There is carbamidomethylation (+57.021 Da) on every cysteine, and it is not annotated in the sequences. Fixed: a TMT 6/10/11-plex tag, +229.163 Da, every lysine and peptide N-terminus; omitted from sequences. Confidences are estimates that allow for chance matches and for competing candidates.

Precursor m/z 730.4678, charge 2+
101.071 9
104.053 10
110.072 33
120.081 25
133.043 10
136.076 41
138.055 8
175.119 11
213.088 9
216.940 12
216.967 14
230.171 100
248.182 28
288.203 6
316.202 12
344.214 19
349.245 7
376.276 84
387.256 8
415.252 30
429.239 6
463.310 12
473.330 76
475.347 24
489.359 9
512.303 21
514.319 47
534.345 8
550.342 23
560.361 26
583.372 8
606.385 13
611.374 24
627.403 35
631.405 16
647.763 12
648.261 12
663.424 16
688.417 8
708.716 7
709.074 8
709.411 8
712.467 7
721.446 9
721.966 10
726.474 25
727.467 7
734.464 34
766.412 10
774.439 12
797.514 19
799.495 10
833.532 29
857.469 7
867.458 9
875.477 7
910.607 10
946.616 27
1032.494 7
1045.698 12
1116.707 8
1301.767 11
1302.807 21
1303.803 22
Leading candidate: NAVIVALSSK
Reliability: 99%
Modified residues: only the fixed ones
Monoisotopic mass: 1458.9176 Da
Mass error: +2.4 ppm
Share of listed intensity explained: 45%
Bonds covered: 9 of 9
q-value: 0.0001
Residues the ladder does not order: none
Annotated peaks:
tag ion	230.171
b1	344.214
y1	376.276
a2	387.256
b2	415.252
y2	463.310
b3	514.319
y3	550.342
b4	627.403
y4	663.424
precursor-NH3++	721.966
b5	726.474
y5	734.464
b6	797.514
y6	833.532
b7	910.607
y7	946.616
y8	1045.698

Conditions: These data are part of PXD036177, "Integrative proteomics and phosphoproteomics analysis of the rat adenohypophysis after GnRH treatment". Species of origin: Rattus norvegicus. Conditions of this sample: material: adenohypophysis; multiplexed conditions: negative control and GnRH (gonadorelin) treated. The proteins had been digested by trypsin. Instrument: Q Exactive HF, HCD.